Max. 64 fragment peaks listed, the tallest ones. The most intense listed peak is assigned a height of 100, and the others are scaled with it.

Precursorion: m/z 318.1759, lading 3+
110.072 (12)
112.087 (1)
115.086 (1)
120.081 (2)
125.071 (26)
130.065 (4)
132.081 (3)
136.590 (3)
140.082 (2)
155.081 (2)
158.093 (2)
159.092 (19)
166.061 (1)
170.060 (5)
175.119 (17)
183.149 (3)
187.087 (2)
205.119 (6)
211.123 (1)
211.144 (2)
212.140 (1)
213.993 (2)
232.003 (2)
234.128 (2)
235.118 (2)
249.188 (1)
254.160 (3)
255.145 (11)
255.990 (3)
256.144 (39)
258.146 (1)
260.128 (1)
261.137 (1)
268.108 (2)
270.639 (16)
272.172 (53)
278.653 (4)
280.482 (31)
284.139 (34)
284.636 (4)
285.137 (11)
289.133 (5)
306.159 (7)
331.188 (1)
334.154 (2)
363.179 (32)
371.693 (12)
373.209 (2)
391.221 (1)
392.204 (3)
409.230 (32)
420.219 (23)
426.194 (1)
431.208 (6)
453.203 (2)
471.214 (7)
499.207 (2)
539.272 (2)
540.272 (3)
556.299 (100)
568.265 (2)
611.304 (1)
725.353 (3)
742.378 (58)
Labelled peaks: immonium H 110.072, immonium R-NH3 112.087, immonium F 120.081, y2 2+ 136.590, y1-NH3 158.093, immonium W 159.092, y1 175.119, a2 183.149, y3 2+ 205.119, b2 211.144, int. HP 235.118, y2-H2O 254.160, y2-NH3 255.145, int. PW-CO 256.144, y2 272.172, y4 2+ 278.653, y6 3+ 280.482, int. PW 284.139, int. FH 285.137, int. WF-CO 306.159, int. WF 334.154, y5-NH3 2+ 363.179, y5 2+ 371.693, y3-H2O 391.221, y3-NH3 392.204, y3 409.230, y6 2+ 420.219, int. PWF 431.208, int. WFH 471.214, y4-NH3 539.272, y4 556.299, int. PWFH 568.265, y5-NH3 725.353, y5 742.378
Matches:
1. LPWFHPR | secure
Modified residues: none
Elemental formula: C48H65N13O8
Calculated monoisotopic mass: 951.5079 Da
Precursor mass error: -2.1 ppm
Intensity explained: 85%
Bond coverage: 6 of 6
Neutral mass: 951.506 Da
Stretches of unproven order: none

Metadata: The sample was taken from Homo sapiens. The data were collected using HCD fragmentation.